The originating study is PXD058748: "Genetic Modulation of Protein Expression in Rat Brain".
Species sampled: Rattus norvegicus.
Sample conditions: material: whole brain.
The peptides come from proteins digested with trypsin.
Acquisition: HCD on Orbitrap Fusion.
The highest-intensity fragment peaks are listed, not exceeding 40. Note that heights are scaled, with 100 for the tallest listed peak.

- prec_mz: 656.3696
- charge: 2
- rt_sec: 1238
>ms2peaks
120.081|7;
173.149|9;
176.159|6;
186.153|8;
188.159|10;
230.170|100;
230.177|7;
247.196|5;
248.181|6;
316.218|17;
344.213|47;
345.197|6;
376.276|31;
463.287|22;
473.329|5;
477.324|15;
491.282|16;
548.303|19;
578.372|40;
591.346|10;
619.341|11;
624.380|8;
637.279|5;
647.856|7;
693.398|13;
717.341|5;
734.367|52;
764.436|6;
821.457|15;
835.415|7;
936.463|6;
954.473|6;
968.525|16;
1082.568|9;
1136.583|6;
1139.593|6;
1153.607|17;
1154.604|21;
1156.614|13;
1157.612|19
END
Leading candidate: [TMT6plex]-NFGADTTK[TMT6plex]
Confidence: 99%
Modified residues: a TMT 6/10/11-plex tag on the N-terminus and a TMT 6/10/11-plex tag on K8; Formula: C52[13C]8H96N12[15N]2O18; Monoisotopic mass: 1310.7236 Da; Intensity explained: 73%; Precursor neutral mass: 1310.725 Da
Assigned peaks:
120.081,imm. F
230.170,cleaved tag
316.218,a1
344.213,b1
376.276,y1
463.287,a2
477.324,y2
491.282,b2
548.303,b3
578.372,y3
591.346,a4
619.341,b4
647.856,p-NH3^2
693.398,y4
717.341,b5-NH3
734.367,b5
764.436,y5
821.457,y6
835.415,b6
936.463,b7
968.525,y7